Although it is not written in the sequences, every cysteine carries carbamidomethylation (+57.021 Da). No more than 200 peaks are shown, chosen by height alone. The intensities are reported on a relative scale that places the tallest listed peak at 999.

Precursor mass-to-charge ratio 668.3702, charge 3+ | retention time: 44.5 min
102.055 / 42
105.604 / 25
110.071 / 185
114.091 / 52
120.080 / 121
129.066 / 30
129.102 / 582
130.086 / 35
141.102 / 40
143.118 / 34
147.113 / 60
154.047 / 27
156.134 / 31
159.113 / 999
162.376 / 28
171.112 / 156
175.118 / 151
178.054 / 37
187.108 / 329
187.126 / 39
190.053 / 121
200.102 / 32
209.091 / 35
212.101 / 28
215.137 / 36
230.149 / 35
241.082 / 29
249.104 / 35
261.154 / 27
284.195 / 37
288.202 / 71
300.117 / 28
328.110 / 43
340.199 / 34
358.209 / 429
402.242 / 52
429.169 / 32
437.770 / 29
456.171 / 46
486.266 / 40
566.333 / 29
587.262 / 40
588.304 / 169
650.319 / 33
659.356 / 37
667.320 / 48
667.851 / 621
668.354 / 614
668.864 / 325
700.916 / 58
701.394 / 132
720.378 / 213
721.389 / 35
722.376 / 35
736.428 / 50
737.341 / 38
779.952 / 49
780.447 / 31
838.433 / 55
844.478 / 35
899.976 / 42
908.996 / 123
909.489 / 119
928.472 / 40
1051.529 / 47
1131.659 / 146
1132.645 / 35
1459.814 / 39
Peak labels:
147.113,y1
261.154,y3
358.209,y4
486.266,y5
720.378,y7
1131.659,y11
566.333,y11^2+
700.916,y14^2+
736.428,y15^2+
779.952,y16^2+
844.478,y17^2+
908.996,y18^2+
187.108,b2
129.102,y1-H2O
130.086,y1-NH3
340.199,y4-H2O
899.976,y18-H2O^2+
159.113,a2
129.066,AG internal
143.118,GL-CO internal
171.112,GL internal
212.101,PGG internal
102.055,imm(E)
110.071,imm(H)
780.447,y16^2+ 13C
ID: SVEESAGLVGLKLPHQPGGK (0.99)
Chemical formula: C88H147N25O28
Precursor error: +2.0 ppm
Observed mass: 2002.089 Da

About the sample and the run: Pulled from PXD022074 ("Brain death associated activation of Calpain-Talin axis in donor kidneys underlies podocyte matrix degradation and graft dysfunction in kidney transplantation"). Sample organism: Homo sapiens. enzyme=trypsin. Analysis was carried out on Q Exactive HF.